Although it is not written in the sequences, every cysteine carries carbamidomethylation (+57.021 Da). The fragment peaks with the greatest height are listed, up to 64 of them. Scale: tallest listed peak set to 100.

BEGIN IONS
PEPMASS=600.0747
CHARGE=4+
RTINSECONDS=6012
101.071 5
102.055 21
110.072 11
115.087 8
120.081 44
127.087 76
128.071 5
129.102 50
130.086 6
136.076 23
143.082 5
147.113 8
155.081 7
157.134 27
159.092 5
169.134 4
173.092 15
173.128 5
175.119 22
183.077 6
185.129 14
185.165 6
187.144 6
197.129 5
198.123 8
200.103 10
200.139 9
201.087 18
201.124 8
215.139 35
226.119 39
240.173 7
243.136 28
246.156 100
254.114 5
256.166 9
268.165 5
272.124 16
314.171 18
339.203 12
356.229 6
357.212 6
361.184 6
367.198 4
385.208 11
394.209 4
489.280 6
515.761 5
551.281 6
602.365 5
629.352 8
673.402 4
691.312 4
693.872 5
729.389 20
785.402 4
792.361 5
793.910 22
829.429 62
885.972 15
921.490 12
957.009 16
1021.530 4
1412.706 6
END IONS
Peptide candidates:
1. [Carbamyl]-AKLEAAIAEAEERGELALKDAR, probability 99%
Modifications: carbamylation on the N-terminus; Formula: C101H173N31O36; Precursor error: +1.6 ppm; Matched intensity: 64%; Cleavages seen: 15 of 21; Protein match: Keratin, type II cytoskeletal 7 (KRT7, P08729); Location: 330-351
Labelled peaks:
  175.119 y(1)+
  246.156 y(2)+
  361.184 y(3)+
  489.280 y(4)+
  602.365 y(5)+
  673.402 y(6)+
  629.352 y(11)++
  693.872 y(12)++
  729.389 y(13)++
  793.910 y(14)++
  829.429 y(15)++
  885.972 y(16)++
  921.490 y(17)++
  957.009 y(18)++
  1021.530 y(19)++
  356.229 b(3)+
  785.402 y(14)-NH3++
  226.119 b(2)-NH3+
  339.203 b(3)-NH3+
  115.087 internal AA-CO
  143.082 internal AA
  157.134 internal AI-CO
  173.092 internal EA-CO
  183.077 internal EA-H2O
  185.129 internal AI
  201.087 internal EA
  215.139 internal LE-CO
  243.136 internal LE
  254.114 internal EAA-H2O
  256.166 internal AAI
  272.124 internal EAA
  314.171 internal LEA
  357.212 internal LKD
  385.208 internal LEAA
  102.055 E immonium

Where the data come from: The material is from Homo sapiens. Peptides were produced with trypsin as the protease. Method used for fragmentation: HCD.